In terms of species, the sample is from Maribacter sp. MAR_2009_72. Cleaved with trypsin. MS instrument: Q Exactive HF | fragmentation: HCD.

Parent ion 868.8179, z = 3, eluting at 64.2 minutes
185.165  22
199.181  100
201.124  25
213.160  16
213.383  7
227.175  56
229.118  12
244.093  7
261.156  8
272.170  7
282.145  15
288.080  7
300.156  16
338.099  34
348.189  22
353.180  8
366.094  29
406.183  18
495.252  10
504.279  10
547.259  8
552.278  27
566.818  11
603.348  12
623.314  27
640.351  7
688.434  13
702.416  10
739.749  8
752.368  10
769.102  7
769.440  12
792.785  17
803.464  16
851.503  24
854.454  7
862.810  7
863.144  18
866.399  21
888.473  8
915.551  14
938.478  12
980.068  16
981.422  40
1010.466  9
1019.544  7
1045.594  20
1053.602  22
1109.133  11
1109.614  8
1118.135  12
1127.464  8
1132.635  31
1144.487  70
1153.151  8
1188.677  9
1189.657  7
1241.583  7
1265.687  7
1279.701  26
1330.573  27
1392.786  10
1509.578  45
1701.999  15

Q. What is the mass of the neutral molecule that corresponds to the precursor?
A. The m/z less the proton mass (1.00728), all multiplied by 3, is 2603.432 Da.

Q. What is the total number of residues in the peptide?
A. Residue count: 24.

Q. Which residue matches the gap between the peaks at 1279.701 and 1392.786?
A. Measured gap 113.085 versus residue mass 113.084: a match to leucine or isoleucine (L/I).

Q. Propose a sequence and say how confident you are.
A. EVAAQFEKPVLLFSGGKDSITLVR
Certainty: secure

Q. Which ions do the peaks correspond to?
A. 201.124 a2 | 229.118 b2 | 282.145 b3-18 | 300.156 b3 | 353.180 b4-18 | 566.818 y11^2 | 640.351 y12^2 | 688.434 y6 | 769.102 y21^3 | 769.440 y21^3 iso1 | 792.785 y22^3 | 803.464 y7 | 851.503 y16^2 | 862.810 precursor-18^3 | 863.144 precursor-17^3 | 915.551 y17^2 | 980.068 y18^2 | 1045.594 y10 | 1053.602 y19^2 | 1109.133 y20-17^2 | 1132.635 y11 | 1153.151 y21^2 | 1188.677 y22^2 | 1279.701 y12 | 1392.786 y13 | 1701.999 y16